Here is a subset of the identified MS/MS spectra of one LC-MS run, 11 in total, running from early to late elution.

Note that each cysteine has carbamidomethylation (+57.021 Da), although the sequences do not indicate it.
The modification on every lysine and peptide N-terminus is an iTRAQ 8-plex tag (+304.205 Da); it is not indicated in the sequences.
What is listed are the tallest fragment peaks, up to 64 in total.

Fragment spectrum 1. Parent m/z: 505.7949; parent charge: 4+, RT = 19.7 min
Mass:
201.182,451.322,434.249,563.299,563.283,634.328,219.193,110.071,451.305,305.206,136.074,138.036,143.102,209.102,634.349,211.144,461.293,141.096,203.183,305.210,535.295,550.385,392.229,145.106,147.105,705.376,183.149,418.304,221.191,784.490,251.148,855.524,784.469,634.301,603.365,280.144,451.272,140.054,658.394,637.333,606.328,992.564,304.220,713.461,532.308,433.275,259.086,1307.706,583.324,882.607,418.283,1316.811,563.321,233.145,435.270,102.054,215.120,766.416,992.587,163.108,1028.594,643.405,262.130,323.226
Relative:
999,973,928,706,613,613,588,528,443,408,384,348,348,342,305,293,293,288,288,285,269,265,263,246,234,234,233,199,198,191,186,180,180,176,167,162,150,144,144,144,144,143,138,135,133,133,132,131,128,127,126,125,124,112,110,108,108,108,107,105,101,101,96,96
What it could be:
1) EEAAPLIHAAYVK 0.99
Explained intensity: 38%
Species: Arachis hypogaea
Marked peaks:
451.322 → y1
434.249 → b1
563.299 → b2
634.328 → b3
110.071 → immonium H
136.074 → immonium Y
535.295 → a2
550.385 → y2
705.376 → b4
784.490 → y4
855.524 → y5
603.365 → internal-PLIHAA
658.394 → y9 2+
713.461 → y3
1307.706 → b10
583.324 → b8 2+
435.270 → internal-LIHA
102.054 → immonium E
992.587 → y6
1028.594 → b7

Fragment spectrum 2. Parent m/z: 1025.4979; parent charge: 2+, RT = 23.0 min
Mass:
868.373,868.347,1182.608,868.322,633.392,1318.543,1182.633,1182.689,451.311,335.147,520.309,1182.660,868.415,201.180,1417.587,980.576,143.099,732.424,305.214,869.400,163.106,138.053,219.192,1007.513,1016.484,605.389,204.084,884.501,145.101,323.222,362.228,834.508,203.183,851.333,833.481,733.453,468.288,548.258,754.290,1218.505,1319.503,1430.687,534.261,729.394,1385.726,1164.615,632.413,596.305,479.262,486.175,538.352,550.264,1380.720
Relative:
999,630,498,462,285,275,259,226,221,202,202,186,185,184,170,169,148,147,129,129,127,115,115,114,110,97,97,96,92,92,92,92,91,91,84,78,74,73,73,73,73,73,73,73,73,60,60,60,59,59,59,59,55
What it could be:
1) GTGLVTFSDPSYGECR 0.90
Explained intensity: 37%
Marked peaks:
868.373 → y7
633.392 → b4
1318.543 → y11
1182.633 → b9
335.147 → y2
520.309 → b3
1417.587 → y12
980.576 → b7
305.214 → tag ion
1016.484 → prec-H2O 2+
362.228 → b1
851.333 → y7-NH3
754.290 → y6-NH3
1164.615 → b9-H2O

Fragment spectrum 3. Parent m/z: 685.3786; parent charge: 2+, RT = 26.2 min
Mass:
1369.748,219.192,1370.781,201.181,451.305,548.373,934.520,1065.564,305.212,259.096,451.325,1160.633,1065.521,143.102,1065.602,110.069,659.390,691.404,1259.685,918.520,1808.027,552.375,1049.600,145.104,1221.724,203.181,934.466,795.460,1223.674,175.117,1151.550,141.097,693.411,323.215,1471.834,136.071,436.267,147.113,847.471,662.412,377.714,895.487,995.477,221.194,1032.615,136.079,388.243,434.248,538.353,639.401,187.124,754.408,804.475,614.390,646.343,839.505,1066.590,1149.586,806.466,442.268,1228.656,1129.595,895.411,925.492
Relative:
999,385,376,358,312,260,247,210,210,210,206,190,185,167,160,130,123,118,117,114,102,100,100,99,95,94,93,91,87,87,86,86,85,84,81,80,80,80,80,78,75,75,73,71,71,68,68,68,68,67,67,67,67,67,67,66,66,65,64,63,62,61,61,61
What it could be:
1) MGAFTLGVNR 0.90
Explained intensity: 20%
Species: Arachis hypogaea
Marked peaks:
1369.748 → prec
934.520 → y9
305.212 → tag ion
659.390 → y6
175.117 → y1
806.466 → y7

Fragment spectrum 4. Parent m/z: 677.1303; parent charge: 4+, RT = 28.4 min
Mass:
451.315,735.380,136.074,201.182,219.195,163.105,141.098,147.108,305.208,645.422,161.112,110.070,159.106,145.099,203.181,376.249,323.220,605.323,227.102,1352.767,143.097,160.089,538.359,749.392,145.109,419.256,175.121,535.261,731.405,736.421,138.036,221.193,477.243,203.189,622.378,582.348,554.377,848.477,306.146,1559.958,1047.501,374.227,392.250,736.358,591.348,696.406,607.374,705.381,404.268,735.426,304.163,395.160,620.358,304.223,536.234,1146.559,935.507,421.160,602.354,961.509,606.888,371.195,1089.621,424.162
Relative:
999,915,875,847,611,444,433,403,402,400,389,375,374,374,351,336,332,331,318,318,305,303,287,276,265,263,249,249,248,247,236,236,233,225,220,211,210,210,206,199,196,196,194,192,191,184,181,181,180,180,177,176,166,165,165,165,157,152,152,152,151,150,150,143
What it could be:
1) SLDDPENASFLESIKK 0.90
Explained intensity: 17%
Marked peaks:
451.315 → y1
735.380 → b4
582.348 → y10 3+
1559.958 → y8
392.250 → b1
620.358 → b3
1146.559 → b8
602.354 → b3-H2O
606.888 → y5 2+

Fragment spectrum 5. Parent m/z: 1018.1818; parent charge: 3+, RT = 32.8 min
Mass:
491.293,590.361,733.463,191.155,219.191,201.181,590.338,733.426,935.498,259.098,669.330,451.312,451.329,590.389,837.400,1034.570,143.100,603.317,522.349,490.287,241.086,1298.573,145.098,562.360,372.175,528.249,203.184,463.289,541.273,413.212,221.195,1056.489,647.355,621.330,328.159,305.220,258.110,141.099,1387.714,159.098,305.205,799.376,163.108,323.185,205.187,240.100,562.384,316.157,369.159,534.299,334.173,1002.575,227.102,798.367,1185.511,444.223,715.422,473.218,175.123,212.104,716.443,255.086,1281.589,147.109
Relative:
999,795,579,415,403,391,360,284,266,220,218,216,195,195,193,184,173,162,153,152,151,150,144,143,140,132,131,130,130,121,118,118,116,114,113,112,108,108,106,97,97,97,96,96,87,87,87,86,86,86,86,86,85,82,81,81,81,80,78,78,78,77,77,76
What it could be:
1) WVPPFAQQEQEENMVSDPNAK 0.90
Explained intensity: 39%
Marked peaks:
491.293 → b1
590.361 → b2
733.463 → y4
935.498 → y6
669.330 → internal-PPFAQQ
451.312 → y1
1034.570 → y7
522.349 → y2
562.360 → a2
463.289 → a1
541.273 → internal-PPFAQ
413.212 → internal-PPFA
328.159 → internal-AQQ
1387.714 → b9
1002.575 → b6
444.223 → internal-PFAQ

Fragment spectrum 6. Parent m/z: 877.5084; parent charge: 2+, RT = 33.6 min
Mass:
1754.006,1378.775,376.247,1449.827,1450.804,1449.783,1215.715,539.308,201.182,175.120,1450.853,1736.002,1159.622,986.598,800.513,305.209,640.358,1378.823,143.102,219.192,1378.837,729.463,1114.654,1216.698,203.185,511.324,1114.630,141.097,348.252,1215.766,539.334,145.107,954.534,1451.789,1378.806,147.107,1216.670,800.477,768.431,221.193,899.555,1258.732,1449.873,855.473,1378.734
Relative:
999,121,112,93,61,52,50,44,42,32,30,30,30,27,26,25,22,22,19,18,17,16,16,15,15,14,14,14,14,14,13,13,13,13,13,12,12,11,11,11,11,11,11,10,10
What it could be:
1) AYTQSVATLNLLR 0.99
Explained intensity: 73%
Marked peaks:
1754.006 → prec
1378.775 → y12
376.247 → b1
1449.783 → b11-NH3
1215.715 → y11
539.308 → b2
175.120 → y1
986.598 → y9
800.513 → y7
640.358 → b3
729.463 → y6
1114.654 → y10
511.324 → a2
348.252 → a1
954.534 → b6
768.431 → b4
899.555 → y8

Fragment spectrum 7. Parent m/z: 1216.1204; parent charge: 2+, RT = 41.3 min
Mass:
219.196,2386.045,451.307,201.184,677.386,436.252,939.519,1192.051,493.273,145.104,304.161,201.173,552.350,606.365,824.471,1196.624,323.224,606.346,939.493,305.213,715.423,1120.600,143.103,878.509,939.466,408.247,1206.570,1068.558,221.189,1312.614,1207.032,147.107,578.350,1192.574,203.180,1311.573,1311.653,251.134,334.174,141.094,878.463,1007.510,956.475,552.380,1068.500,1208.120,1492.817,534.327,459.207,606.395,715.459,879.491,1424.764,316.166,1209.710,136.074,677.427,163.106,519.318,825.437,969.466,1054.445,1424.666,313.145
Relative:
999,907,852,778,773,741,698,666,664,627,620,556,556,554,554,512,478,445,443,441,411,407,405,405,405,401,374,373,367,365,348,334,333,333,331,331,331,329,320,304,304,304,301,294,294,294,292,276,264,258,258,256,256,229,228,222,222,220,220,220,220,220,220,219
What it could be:
1) MGLAFDEQDLEYYTK 0.99
Explained intensity: 21%
Marked peaks:
677.386 → b4
436.252 → b1
493.273 → b2
606.365 → b3
824.471 → b5
939.493 → b6
305.213 → tag ion
715.423 → y3
1120.600 → y6
878.509 → y4
136.074 → immonium Y

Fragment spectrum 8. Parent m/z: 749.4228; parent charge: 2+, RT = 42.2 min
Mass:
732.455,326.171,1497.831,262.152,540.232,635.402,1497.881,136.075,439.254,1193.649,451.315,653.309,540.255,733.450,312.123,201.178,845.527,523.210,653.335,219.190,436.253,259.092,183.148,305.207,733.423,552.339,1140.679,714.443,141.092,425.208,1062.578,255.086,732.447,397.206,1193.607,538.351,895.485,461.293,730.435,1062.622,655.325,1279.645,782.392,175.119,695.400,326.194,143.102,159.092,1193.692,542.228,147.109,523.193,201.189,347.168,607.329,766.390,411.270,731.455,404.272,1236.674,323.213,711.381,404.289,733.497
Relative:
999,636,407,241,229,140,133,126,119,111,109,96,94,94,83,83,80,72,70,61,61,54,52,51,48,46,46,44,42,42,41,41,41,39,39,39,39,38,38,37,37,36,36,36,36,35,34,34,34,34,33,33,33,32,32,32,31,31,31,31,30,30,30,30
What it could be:
1) MFQALIIDSR 0.90
Explained intensity: 16%
Marked peaks:
1497.831 → prec
262.152 → y2
436.253 → b1
1062.578 → y9
895.485 → b5
175.119 → y1
1236.674 → b8
711.381 → b3

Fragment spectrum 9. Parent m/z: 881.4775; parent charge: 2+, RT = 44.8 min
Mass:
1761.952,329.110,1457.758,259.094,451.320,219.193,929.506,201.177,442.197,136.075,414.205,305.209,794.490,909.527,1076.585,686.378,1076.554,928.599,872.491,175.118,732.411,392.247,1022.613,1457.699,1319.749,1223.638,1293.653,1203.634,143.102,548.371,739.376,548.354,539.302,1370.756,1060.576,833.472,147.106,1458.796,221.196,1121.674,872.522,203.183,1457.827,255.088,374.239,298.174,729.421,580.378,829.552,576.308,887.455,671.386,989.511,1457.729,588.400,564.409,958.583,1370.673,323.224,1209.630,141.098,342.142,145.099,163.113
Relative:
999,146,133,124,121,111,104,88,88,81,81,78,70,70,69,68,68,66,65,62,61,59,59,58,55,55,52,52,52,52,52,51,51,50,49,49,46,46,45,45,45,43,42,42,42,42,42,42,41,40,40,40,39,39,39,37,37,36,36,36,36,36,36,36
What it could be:
1) SFFFGPSELSAIR 0.90
Explained intensity: 33%
Species: Arachis hypogaea
Marked peaks:
1761.952 → prec
929.506 → y9
1076.585 → y10
686.378 → b3
872.491 → y8
175.118 → y1
392.247 → b1
1223.638 → y11
539.302 → b2

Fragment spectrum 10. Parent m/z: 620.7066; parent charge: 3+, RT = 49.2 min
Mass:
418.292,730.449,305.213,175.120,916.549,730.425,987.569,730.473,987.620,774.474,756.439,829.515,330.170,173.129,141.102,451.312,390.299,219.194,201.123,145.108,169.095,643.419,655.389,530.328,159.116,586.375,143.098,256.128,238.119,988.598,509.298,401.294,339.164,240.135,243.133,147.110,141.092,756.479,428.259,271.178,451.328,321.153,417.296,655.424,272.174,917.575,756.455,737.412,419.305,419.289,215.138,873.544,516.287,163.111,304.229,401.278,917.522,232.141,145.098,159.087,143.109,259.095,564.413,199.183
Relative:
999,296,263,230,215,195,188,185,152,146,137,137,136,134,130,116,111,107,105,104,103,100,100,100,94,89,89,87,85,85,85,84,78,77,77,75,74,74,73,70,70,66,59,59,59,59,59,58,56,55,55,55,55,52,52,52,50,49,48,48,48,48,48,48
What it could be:
1) IPASTVASVSIELLR 0.99
Explained intensity: 54%
Marked peaks:
418.292 → b1
730.449 → y6
305.213 → tag ion
175.120 → y1
916.549 → y8
987.569 → y9
774.474 → b5
829.515 → y7
330.170 → internal-SIE
173.129 → internal-TV-CO
390.299 → a1
201.123 → internal-TV
643.419 → y5
530.328 → y4
586.375 → b3
256.128 → internal-PAS
238.119 → internal-PAS-H2O
401.294 → y3
243.133 → internal-IE
271.178 → y2-NH3
756.455 → b5-H2O
215.138 → internal-IE-CO
873.544 → b6

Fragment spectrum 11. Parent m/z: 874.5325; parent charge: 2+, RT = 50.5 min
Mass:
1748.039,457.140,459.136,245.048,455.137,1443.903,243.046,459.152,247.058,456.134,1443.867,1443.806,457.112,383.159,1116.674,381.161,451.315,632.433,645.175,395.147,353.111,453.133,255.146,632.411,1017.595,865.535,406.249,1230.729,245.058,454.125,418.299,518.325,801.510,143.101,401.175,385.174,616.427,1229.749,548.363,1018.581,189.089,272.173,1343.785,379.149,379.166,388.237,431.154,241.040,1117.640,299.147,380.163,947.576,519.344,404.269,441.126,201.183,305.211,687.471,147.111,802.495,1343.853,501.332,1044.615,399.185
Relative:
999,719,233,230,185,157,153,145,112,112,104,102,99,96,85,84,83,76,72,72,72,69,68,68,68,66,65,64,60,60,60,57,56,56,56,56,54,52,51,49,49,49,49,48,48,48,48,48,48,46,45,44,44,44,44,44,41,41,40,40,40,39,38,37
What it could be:
1) TLLVTDAVIFVPR 0.90
Explained intensity: 9%
Marked peaks:
632.433 → b3
255.146 → y2-NH3
1017.595 → y9
865.535 → prec-H2O 2+
801.510 → y7
1229.749 → y11
272.173 → y2
947.576 → b6
519.344 → b2
501.332 → b2-H2O

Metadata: The sample under study is from Arachis hypogaea. Conditions of this sample: run type: fraction series; material: shell; extract: high-pH reversed-phase peptide fraction; itraq channels: mixed treatment conditions. enzyme=trypsin. The mass spectrometer used for acquisition was TripleTOF 5600.